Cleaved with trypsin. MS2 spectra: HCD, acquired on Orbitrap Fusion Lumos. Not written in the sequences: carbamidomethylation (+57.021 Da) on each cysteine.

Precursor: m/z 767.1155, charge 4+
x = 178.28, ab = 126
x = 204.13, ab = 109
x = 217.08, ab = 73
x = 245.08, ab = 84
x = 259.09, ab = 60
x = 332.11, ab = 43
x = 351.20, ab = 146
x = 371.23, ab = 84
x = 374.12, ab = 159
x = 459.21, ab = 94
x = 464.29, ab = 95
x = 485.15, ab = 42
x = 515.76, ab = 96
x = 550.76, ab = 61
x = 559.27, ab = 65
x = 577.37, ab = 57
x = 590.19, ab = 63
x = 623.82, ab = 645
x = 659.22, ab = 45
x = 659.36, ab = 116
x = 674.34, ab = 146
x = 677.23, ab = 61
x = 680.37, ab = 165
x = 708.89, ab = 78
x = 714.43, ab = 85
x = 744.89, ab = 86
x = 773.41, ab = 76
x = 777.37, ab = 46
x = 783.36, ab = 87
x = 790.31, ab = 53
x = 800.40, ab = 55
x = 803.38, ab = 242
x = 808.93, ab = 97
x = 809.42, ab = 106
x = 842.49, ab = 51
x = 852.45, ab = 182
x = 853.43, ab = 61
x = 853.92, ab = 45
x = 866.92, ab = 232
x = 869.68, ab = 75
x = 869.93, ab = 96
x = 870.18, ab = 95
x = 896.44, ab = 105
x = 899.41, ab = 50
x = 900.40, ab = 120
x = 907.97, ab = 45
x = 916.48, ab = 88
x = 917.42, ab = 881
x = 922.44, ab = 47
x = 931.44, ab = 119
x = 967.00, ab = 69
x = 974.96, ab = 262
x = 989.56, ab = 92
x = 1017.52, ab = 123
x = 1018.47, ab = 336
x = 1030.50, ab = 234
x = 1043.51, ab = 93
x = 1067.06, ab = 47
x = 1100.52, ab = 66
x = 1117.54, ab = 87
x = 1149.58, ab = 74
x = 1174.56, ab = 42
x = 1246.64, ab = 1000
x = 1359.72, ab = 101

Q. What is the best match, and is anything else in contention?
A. KLESSEENLSSEDEELPCFQHLLFGK [confident, 99%]

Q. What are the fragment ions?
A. 204.13 y2; 217.08 ES internal; 245.08 ED internal; 259.09 EE internal; 332.11 SED internal; 351.20 y3; 371.23 b3; 374.12 EDE internal; 459.21 b8(2+); 464.29 y4; 515.76 b9(2+); 550.76 b10-NH3(2+); 559.27 b10(2+); 577.37 y5; 623.82 y10(2+); 674.34 b6; 680.37 y11(2+); 714.43 y6; 744.89 y12(2+); 783.36 PCFQHL internal; 800.40 y13-H2O(2+); 803.38 b7; 842.49 y7; 866.92 y14(2+); 899.41 b8-H2O; 900.40 b8-NH3; 917.42 b8; 922.44 y15-H2O(2+); 931.44 y15(2+); 974.96 y16(2+); 989.56 y8; 1018.47 y17(2+); 1030.50 b9; 1100.52 b10-NH3; 1117.54 b10; 1149.58 y9; 1246.64 y10; 1359.72 y11

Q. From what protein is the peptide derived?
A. Breast cancer type 1 susceptibility protein (BRCA1, P38398, Homo sapiens), residues 1208 to 1233.